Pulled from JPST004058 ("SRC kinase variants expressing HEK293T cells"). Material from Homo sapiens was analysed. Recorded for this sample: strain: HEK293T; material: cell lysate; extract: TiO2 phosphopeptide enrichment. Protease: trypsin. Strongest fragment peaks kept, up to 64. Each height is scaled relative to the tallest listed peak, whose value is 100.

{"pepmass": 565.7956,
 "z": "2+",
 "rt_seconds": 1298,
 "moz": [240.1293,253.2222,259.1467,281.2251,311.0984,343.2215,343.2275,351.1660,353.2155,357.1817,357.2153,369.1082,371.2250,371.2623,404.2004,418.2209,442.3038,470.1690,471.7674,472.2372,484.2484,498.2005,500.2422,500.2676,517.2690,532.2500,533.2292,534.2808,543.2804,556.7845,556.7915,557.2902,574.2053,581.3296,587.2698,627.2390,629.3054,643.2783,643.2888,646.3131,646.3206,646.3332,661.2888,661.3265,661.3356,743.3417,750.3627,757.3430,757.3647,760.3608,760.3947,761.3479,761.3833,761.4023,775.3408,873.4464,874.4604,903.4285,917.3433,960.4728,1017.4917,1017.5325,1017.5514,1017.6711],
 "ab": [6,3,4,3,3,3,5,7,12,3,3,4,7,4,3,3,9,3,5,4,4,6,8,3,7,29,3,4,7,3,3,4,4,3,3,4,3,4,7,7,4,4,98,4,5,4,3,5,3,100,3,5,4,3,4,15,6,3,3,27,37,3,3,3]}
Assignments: 532.2500: y4; 661.2888: y5; 760.3608: y6; 873.4464: y7; 960.4728: y8; 1017.4917: y9; 371.2250: b4; 643.2783: y5-H2O; 743.3417: y6-NH3; 500.2422: y9-H2O++; 353.2155: b4-H2O; 581.3296: b6-H2O; 556.7915: precursor-H2O++; 557.2902: precursor-NH3++; 357.2153: int GSLV
Leading candidate: LGSLVENNER
How sure: almost certain
Could also be: -
Modified residues: none
Calculated monoisotopic mass: 1129.5728 Da
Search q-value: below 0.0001
Neutral mass: 1129.577 Da
Stretches of unproven order: N7-R10